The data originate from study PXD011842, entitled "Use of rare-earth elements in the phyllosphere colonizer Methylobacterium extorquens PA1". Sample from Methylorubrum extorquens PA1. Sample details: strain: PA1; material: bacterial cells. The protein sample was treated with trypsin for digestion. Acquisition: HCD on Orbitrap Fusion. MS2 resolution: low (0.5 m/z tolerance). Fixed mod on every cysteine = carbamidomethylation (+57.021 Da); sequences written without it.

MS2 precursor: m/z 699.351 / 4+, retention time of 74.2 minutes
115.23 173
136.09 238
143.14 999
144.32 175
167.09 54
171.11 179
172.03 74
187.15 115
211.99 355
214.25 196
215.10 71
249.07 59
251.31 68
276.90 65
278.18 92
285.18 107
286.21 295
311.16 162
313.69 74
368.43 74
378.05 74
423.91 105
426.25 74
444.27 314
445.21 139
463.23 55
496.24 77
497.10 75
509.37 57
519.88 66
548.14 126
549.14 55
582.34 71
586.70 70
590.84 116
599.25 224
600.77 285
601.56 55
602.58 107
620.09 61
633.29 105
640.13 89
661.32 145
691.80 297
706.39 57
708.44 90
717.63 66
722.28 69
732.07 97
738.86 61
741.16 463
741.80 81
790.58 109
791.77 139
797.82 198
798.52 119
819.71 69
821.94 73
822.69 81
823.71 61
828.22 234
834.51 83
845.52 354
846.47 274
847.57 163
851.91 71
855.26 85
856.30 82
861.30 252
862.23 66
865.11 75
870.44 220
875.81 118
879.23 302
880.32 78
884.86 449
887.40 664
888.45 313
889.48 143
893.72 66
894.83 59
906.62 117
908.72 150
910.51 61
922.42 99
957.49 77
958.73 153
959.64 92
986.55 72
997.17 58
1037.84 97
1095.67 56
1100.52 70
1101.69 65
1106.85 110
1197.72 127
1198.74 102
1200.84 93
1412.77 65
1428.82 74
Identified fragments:
m/z 136.09: imm. Y
m/z 143.14: a2
m/z 171.11: b2
m/z 286.21: b3
m/z 444.27: y7^2
m/z 599.25: y10^2
m/z 661.32: y5
m/z 790.58: y6 or b15-18^2
m/z 851.91: y14^2
m/z 870.44: y7-17
m/z 875.81: y23^3
m/z 887.40: y7
m/z 888.45: y7 M+1
m/z 986.55: y8
m/z 1100.52: y9
m/z 1197.72: y10
m/z 1198.74: y10 M+1
Proposed sequence: GIDVDGVTHVVNYDLPNVPESYVHR (prob. 0.90)
PTMs: none; Chemical formula: C124H188N34O40; Matched intensity: 30%; Organism: Methylorubrum extorquens; Measured neutral mass: 2793.375 Da; Order taken from the database: G1-I2, V4-V11, N12-L15, P19-E20, S21-R25